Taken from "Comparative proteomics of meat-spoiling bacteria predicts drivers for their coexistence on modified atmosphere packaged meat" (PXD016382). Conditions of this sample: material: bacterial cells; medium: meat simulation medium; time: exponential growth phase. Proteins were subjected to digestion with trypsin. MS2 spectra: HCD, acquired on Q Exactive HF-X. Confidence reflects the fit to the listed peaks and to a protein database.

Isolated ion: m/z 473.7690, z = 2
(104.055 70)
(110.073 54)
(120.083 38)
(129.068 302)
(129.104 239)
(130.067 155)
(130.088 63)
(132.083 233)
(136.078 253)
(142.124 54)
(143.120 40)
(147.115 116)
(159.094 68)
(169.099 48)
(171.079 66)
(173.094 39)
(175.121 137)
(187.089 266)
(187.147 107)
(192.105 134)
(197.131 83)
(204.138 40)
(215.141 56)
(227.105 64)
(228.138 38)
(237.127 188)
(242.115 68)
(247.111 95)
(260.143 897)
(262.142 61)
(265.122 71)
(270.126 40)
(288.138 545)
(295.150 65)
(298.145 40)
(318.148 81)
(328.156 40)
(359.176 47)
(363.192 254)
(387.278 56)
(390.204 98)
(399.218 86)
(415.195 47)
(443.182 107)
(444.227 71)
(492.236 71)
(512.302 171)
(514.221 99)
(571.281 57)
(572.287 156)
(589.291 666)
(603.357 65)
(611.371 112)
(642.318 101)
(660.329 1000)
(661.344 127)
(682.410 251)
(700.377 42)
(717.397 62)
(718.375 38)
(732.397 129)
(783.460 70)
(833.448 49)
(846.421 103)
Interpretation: LTAGTIDAGK
Conf.: 90%
PTMs: none
Molecular formula: C40H71N11O15
Theoretical neutral mass: 945.5131 Da
Mass error: +10.9 ppm
Explained intensity: 11%
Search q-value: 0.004
Neutral mass: 945.523 Da
Order taken from the database: A3-I6, D7-A8
Fragment assignments:
129.10 y1-H2O
130.09 y1-NH3
147.12 y1
187.15 a2
197.13 b2-H2O
204.14 y2
215.14 b2
390.20 y4
732.40 y8
833.45 y9
Probable co-eluting peptide: TWAPETDK, 2+, precursor 474.23. Ions: y2 262.14, b2 288.14, b3 359.18, y3 363.19, y4 492.24, y5 589.29, y6 660.33